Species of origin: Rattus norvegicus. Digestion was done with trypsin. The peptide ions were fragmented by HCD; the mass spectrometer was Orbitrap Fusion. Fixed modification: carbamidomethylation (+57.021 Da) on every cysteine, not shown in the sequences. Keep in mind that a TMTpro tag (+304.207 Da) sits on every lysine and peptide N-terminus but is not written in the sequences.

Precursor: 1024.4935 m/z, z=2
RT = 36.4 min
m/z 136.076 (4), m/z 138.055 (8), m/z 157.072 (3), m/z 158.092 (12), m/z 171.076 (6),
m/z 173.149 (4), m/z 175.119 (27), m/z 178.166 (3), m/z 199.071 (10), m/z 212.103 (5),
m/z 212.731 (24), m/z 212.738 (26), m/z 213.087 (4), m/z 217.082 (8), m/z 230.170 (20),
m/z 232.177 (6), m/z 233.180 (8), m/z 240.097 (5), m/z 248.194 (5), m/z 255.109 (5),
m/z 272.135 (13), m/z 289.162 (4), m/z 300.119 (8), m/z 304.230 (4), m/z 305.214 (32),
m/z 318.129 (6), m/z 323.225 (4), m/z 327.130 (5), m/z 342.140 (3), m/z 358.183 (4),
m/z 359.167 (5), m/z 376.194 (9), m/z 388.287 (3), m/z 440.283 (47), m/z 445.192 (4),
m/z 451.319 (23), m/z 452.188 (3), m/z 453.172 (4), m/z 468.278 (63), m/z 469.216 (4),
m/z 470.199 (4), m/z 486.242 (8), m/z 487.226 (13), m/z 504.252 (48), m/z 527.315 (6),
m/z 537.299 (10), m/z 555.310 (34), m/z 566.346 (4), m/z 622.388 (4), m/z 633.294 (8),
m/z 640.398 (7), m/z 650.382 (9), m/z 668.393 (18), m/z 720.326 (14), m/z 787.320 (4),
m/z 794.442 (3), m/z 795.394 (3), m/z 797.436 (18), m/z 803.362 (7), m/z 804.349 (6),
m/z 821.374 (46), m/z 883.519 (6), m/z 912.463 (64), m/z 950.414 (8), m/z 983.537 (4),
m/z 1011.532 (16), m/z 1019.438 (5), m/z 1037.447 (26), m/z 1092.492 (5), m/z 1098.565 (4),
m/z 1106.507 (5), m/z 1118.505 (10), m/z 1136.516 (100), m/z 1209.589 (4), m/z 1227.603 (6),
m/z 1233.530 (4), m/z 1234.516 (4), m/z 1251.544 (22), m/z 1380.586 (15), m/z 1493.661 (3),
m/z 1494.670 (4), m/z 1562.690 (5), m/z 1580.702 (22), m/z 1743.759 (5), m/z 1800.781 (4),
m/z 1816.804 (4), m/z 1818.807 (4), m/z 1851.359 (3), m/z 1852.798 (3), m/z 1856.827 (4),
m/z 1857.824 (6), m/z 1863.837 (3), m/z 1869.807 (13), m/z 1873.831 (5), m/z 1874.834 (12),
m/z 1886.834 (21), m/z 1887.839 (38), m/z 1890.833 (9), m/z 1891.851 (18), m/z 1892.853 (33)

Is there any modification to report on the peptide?
No, nothing to report.

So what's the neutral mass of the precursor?
The m/z less the proton mass (1.00728), all multiplied by 2, is 2046.972 Da.

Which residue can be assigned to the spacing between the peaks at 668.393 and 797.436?
gap=129.043; residue=glutamate (E); residue mass=129.043

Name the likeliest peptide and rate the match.
1) YSLEDVSETSEQSNR (high)

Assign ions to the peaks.
| m/z | ion |
|---|---|
| 136.076 | immonium Y |
| 158.092 | y1-NH3+ |
| 175.119 | y1+ |
| 199.071 | int SE-H2O |
| 217.082 | int SE |
| 272.135 | y2-NH3+ |
| 289.162 | y2+ |
| 300.119 | int SET-H2O |
| 305.214 | cleaved tag |
| 318.129 | int SET |
| 358.183 | y3-H2O+ |
| 359.167 | y3-NH3+ |
| 376.194 | y3+ |
| 440.283 | a1+ |
| 445.192 | int SLED |
| 468.278 | b1+ |
| 486.242 | y4-H2O+ |
| 487.226 | y4-NH3+ |
| 504.252 | y4+ |
| 527.315 | a2+ |
| 537.299 | b2-H2O+ |
| 555.310 | b2+ |
| 633.294 | y5+ |
| 640.398 | a3+ |
| 650.382 | b3-H2O+ |
| 668.393 | b3+ |
| 720.326 | y6+ |
| 797.436 | b4+ |
| 803.362 | y7-H2O+ |
| 804.349 | y7-NH3+ |
| 821.374 | y7+ |
| 912.463 | b5+ |
| 950.414 | y8+ |
| 983.537 | a6+ |
| 1011.532 | b6+ |
| 1019.438 | y9-H2O+ |
| 1037.447 | y9+ |
| 1098.565 | b7+ |
| 1118.505 | y10-H2O+ |
| 1136.516 | y10+ |
| 1209.589 | b8-H2O+ |
| 1227.603 | b8+ |
| 1233.530 | y11-H2O+ |
| 1234.516 | y11-NH3+ |
| 1251.544 | y11+ |
| 1380.586 | y12+ |
| 1493.661 | y13+ |
| 1494.670 | y13+ iso1 |
| 1562.690 | y14-H2O+ |
| 1580.702 | y14+ |
| 1856.827 | b14-NH3+ |
| 1857.824 | b14-NH3+ iso1 |

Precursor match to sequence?
The expected m/z is 1024.4906, making the error +2.8 ppm.

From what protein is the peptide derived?
U5 small nuclear ribonucleoprotein TSSC4 (Tssc4, Q5XIB1), residues 162 to 176.